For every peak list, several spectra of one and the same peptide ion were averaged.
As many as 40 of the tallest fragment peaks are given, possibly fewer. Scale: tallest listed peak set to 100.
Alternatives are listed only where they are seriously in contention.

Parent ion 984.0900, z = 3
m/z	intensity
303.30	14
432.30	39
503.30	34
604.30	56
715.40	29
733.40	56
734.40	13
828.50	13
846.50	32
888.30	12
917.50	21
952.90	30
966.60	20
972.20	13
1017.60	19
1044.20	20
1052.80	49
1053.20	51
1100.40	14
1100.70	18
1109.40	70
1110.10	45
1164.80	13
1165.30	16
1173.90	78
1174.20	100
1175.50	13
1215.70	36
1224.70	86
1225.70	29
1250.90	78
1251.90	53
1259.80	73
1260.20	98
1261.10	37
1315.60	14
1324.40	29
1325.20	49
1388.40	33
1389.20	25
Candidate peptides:
  ILSDREDEDEDEEEAEEALETAEQR - 90%
PTMs: none
Formula: C117H184N32O57
Explained intensity: 60%
Bonds covered: 10 of 24
Order not fixed by the main ion series: I1-A15
Marked peaks:
303.30 → y2
432.30 → y3
503.30 → y4
604.30 → y5
733.40 → y6
734.40 → y6 13C
828.50 → y7-H2O
846.50 → y7
888.30 → b15 2+
917.50 → y8
952.90 → b16 2+
1017.60 → b17 2+
1044.20 → b18-H2O 2+
1053.20 → b18 2+
1100.70 → b19-H2O 2+
1109.40 → b19 2+
1165.30 → b20-H2O 2+
1174.20 → b20 2+
1175.50 → y10
1215.70 → b21-H2O 2+
1224.70 → b21 2+
1260.20 → b22 2+
1315.60 → b23-H2O 2+
1324.40 → b23 2+
1388.40 → b24 2+

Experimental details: The sample under study is from Rattus norvegicus. Frag. method: CID. Fragment tolerance: 0.5 m/z.